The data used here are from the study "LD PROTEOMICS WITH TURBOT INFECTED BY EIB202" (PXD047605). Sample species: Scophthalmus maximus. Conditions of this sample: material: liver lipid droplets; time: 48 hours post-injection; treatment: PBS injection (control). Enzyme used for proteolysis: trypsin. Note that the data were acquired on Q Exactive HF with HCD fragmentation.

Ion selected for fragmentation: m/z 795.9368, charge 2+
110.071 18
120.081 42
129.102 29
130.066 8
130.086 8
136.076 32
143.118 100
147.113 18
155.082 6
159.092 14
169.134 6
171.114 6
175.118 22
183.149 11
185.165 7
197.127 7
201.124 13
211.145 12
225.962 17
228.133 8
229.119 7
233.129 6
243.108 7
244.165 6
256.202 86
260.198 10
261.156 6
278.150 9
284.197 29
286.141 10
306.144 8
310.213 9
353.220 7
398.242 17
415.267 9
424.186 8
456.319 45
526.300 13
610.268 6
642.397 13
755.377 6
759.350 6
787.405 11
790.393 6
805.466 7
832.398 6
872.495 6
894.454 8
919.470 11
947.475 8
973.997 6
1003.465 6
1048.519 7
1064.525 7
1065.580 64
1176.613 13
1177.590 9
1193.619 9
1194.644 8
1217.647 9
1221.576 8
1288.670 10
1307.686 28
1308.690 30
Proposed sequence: (+57.02)-LLNQPYYWPVIK [90%]
PTMs: carbamidomethylation on the N-terminus; Calculated mass: 1589.8606 Da; Precursor mass error: -1.0 ppm; Bond coverage: 9 of 11; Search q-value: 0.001; Order taken from the database: P5-Y6, P9-V10
Fragment assignments: 147.113 [y1 +K]; 260.198 [y2 +I]; 456.319 [y4 +PV]; 642.397 [y5 +W]; 805.466 [y6 +Y]; 1065.580 [y8 +PY]; 1193.619 [y9 +Q]; 1307.686 [y10 +N]; 171.114 [b1 +(+57.02)-L]; 284.197 [b2 +L]; 398.242 [b3 +N]; 526.300 [b4 +Q]; 129.102 [y1-H2O]; 130.086 [y1-NH3]; 1176.613 [y9-NH3]; 143.118 [a1]; 256.202 [a2]; 169.134 [int(PV-CO)]; 197.127 [int(PV)]; 228.133 [int(LN)]; 243.108 [int(NQ)]; 310.213 [int(PVI)]; 424.186 [int(PYY)]; 610.268 [int(PYYW)]; 136.076 [imm(Y)]; 159.092 [imm(W)]; 1308.690 [y10 iso1]